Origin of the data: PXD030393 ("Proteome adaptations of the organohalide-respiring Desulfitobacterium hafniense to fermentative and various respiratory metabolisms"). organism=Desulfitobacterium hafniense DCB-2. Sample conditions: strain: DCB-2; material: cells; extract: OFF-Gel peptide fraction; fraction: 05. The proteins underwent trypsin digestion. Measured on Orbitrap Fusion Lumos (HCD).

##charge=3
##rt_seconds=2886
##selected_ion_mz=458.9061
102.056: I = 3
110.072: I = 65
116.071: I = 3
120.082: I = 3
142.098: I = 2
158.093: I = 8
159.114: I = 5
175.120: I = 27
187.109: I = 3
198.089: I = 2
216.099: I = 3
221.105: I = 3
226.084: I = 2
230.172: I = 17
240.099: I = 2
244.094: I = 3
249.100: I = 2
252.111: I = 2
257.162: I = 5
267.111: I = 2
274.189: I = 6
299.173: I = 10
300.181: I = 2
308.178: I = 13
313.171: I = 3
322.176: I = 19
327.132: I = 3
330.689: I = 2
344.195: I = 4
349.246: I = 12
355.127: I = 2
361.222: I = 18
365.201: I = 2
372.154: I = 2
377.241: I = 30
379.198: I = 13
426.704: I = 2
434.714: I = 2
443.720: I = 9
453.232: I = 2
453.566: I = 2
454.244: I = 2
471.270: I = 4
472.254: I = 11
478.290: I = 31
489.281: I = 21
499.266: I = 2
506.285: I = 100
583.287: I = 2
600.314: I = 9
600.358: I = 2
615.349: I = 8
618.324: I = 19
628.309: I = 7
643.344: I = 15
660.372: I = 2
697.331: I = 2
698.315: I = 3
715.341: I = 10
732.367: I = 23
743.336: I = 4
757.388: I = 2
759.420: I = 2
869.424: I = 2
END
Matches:
- (tmt)-FEHNEQSVR (confidence 99%)
Calculated mass: 1373.6891 Da; Share of listed intensity explained: 88%; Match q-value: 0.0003
Matched peaks:
mz,ion
506.285,b2
110.072,imm(H)
478.290,a2
377.241,b1
175.120,y1
732.367,y6
489.281,y4
322.176,b3^2
618.324,y5
361.222,y3
230.172,cleaved tag
643.344,b3
379.198,b4^2
349.246,a1
472.254,y4-NH3
715.341,y6-NH3
600.314,y5-H2O
443.720,b5^2
158.093,y1-NH3
615.349,a3
274.189,y2
159.114,internal SV-CO
257.162,y2-NH3
344.195,y3-NH3
471.270,y4-H2O
102.056,imm(E)
313.171,b3-H2O^2
120.082,imm(F)
216.099,internal QS
244.094,internal NE
187.109,internal SV
267.111,internal EH
252.111,internal HN
869.424,y7
453.566,precursor-NH3^3 13C
249.100,internal EH-H2O
226.084,internal NE-H2O
757.388,b4
434.714,b5-H2O^2
198.089,internal QS-H2O
453.232,precursor-NH3^3
426.704,y7-NH3^2
372.154,internal NEQ